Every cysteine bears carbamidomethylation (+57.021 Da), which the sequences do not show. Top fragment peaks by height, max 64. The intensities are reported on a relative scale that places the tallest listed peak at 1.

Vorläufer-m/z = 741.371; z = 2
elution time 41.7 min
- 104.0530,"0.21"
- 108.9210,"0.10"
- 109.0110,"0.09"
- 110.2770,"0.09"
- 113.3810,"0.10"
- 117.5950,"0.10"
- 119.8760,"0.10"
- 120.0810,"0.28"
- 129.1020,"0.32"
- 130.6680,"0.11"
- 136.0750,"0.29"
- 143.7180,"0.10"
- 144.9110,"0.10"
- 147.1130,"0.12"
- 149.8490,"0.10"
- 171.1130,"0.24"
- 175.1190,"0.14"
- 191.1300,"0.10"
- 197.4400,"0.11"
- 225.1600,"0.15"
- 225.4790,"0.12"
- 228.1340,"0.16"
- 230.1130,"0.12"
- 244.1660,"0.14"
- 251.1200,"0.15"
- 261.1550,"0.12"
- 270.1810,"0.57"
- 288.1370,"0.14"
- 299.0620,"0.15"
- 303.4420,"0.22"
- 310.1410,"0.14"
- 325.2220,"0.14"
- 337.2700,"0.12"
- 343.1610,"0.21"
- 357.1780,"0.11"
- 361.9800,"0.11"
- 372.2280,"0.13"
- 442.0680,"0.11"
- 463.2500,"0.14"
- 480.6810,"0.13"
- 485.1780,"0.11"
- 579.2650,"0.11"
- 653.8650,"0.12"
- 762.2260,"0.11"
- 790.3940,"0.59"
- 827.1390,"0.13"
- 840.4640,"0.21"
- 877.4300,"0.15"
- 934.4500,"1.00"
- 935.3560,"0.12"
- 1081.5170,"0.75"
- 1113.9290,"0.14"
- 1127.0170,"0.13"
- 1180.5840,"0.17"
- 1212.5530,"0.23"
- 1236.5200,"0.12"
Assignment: IGVMFGSPETTTGGK
ID confidence: 99%
Modifications: none; Formula: C64H104N16O22S; Matched intensity: 47%; Cleavages seen: 9 of 14; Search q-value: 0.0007; Source protein: Protein RecA (recA, P9WHJ3); Protein's organism: Mycobacterium tuberculosis; Neutral mass: 1480.727 Da; Residues whose order the peaks leave open: I1-G2, P8-T10
Peak annotations:
934.45: y10
1081.52: y11
790.39: y8
270.18: b3
129.10: y1-H2O
120.08: immonium F
171.11: b2
1212.55: y12
104.05: immonium M
877.43: y9
288.14: internal GVM
463.25: y5
147.11: y1
261.16: y3

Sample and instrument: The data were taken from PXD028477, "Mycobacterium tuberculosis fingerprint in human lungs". Species listed for the study: Homo sapiens and Mycobacterium tuberculosis H37Rv. Sample details: material: exhaled breath condensate; extract: total protein, trypsin digest. The proteins had been digested by trypsin. Acquisition instrument: Q Exactive HF-X.